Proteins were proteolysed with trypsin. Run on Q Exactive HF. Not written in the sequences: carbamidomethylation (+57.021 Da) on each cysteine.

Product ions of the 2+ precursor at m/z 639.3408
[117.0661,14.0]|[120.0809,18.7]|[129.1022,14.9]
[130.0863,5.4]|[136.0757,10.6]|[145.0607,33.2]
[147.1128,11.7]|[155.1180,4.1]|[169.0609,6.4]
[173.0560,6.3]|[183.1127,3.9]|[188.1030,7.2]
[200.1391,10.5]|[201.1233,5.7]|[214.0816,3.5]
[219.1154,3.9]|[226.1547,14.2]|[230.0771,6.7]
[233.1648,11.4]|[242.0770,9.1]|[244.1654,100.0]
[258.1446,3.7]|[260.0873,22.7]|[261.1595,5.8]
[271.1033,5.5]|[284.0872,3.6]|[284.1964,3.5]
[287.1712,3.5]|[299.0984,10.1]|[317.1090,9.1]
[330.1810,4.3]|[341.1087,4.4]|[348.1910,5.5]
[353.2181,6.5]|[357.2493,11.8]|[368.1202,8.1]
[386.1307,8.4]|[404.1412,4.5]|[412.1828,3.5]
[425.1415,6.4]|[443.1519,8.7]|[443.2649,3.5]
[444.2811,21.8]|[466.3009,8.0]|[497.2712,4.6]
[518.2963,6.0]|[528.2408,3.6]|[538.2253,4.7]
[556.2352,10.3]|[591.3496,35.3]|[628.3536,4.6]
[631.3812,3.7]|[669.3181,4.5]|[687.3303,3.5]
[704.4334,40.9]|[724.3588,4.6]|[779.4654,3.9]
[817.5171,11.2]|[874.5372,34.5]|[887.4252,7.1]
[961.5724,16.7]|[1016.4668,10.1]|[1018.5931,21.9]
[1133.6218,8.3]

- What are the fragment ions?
  147.11 = y1, 244.17 = y2, 357.25 = y3, 444.28 = y4, 591.35 = y5, 704.43 = y6, 817.52 = y7, 874.54 = y8, 961.57 = y9, 1018.59 = y10, 1133.62 = y11, 145.06 = b2, 260.09 = b3, 317.11 = b4, 404.14 = b5, 687.33 = b8, 129.10 = y1-H2O, 130.09 = y1-NH3, 226.15 = y2-H2O, 242.08 = b3-H2O, 299.10 = b4-H2O, 386.13 = b5-H2O, 443.15 = b6-H2O, 556.24 = b7-H2O, 669.32 = b8-H2O, 117.07 = a2, 173.06 = int GD, 183.11 = int SL-H2O, 201.12 = int SL, 230.08 = int GDG, 233.16 = int LF-CO, 258.14 = int SGL, 261.16 = int LF, 284.20 = int GLL, 330.18 = int LFS-H2O, 348.19 = int LFS, 120.08 = imm F

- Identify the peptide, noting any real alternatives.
  SGDGSGLLFSLPK 0.99

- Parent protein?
  glutamate synthase (NADPH) (NAMH_1569, B9L6G9, Nautilia profundicola), residues 50 to 62.

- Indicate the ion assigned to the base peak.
  At m/z 244.1654: y2, corresponding to the last 2 residues (PK), charge 1+.

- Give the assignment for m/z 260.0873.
  The signal at m/z 260.0873 is annotated b3: the first 3 residues (SGD), charge 1+.

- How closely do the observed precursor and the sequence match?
  Calculation gives m/z 639.3404, hence an error of +0.6 ppm.